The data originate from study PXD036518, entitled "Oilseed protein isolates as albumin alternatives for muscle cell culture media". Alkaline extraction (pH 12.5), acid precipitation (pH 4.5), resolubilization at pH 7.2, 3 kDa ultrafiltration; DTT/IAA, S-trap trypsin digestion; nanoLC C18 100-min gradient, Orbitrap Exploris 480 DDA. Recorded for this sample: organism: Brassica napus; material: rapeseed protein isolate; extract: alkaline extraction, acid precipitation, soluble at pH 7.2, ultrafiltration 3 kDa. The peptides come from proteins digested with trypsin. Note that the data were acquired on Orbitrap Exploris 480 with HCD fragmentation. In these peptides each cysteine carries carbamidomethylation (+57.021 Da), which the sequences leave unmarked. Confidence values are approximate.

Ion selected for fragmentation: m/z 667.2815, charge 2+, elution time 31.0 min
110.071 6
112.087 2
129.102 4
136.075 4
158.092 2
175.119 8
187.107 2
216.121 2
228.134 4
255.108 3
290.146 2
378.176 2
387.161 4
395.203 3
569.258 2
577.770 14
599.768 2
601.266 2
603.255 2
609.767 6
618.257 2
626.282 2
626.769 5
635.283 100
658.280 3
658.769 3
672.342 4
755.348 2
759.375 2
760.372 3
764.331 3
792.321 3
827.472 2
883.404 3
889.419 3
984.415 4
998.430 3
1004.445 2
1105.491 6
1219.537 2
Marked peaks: 175.119 y1 +R, 395.203 y3 +YG, 609.767 y9^2+, 387.161 b3 +DRD, 792.321 b6 +QYN, 158.092 y1-NH3, 378.176 y3-NH3, 755.348 y6-CH4SO, 883.404 y7-CH4SO, 998.430 y8-CH4SO, 577.770 y9-CH4SO^2+, 255.108 b2-NH3, 764.331 a6, 635.283 precursor-CH4SO^2+, 658.280 precursor-H2O^2+, 658.769 precursor-NH3^2+, 112.087 imm R-NH3, 136.075 imm Y
Best match: DRDQYNM(+15.99)YGR
Chance of being right: 99%
Mods: oxidation on M7
Precursor error: -2.4 ppm
Share of listed intensity explained: 73%
Backbone bonds with an ion: 5 of 9
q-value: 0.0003
Observed mass: 1332.548 Da
Residues whose order the peaks leave open: R2-D3, Q4-N6, Y8-G9